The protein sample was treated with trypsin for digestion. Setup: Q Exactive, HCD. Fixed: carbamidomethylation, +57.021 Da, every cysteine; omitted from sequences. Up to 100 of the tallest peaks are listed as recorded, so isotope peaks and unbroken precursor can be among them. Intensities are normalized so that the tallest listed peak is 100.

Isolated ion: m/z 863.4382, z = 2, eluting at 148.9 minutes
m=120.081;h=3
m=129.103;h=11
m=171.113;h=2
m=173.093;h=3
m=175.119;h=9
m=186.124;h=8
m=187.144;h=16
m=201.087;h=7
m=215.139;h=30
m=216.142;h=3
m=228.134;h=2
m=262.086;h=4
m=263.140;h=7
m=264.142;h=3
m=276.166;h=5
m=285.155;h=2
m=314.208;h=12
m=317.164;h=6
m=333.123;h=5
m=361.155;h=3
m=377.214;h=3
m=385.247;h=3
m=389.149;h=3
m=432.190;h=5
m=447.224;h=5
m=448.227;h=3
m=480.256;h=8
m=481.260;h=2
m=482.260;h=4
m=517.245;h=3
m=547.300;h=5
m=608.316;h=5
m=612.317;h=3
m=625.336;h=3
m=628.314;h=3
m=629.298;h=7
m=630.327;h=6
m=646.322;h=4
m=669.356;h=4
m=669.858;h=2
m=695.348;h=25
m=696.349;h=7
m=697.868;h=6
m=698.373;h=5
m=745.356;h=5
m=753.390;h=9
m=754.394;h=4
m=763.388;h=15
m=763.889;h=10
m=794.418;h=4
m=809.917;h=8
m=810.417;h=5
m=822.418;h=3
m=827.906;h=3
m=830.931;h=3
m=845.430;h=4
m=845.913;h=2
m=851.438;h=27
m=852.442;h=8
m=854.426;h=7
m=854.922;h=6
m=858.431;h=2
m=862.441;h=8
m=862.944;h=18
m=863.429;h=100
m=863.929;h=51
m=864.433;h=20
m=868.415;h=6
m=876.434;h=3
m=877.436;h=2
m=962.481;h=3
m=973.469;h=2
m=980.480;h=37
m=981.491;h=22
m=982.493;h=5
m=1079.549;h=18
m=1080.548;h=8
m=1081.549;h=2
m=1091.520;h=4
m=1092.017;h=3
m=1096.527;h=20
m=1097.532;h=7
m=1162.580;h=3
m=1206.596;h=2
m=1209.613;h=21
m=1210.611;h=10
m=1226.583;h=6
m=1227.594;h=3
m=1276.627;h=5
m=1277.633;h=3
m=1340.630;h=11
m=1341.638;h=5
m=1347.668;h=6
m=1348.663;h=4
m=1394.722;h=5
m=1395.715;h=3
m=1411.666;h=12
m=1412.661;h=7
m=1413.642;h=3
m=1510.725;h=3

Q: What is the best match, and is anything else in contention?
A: AEMGKLDLDQTFTTR - 90%

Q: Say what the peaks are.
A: precursor++ = 863.429, precursor++ isotope = 863.929, y10+ = 1209.613, y9+ = 1096.527, precursor++ 2nd isotope = 864.433, y13++ = 763.388, y13++ isotope = 763.889, y10+ isotope = 1210.611, y6+ = 753.390, y1+ = 175.119, precursor-H2O++ = 854.426, y9+ isotope = 1097.532, b2+ = 201.087, b6+ = 630.327, y12++ = 697.868, int. MGK = 317.164, y7+ = 868.415, precursor-H2O++ isotope = 854.922, y2+ = 276.166, y12+ = 1394.722, b7+ = 745.356, y12++ isotope = 698.373, y11++ = 669.356, y6+ isotope = 754.394, imm. F = 120.081, y5+ = 625.336, b6-H2O+ = 612.317, y12+ isotope = 1395.715, a2+ = 173.093, y14++ = 827.906, a4+ = 361.155, b4+ = 389.149, y3+ = 377.214, b5+ = 517.245, b8+ = 858.431, b9+ = 973.469, y11++ isotope = 669.858
Further peaks fit a co-eluting peptide: TLVANM[Oxidation]VEGVSQGFTR, charge 2, m/z 862.94; its peaks: b2+ = 215.139, b3+ = 314.208, b4+ = 385.247, y4+ = 480.256, y5+ = 608.316, b6+ = 646.322, y6+ = 695.348, y7+ = 794.418, y8+ = 851.438, y9+ = 980.480, y10+ = 1079.549, y11+ = 1226.583, y12+ = 1340.630, y13+ = 1411.666, y14+ = 1510.725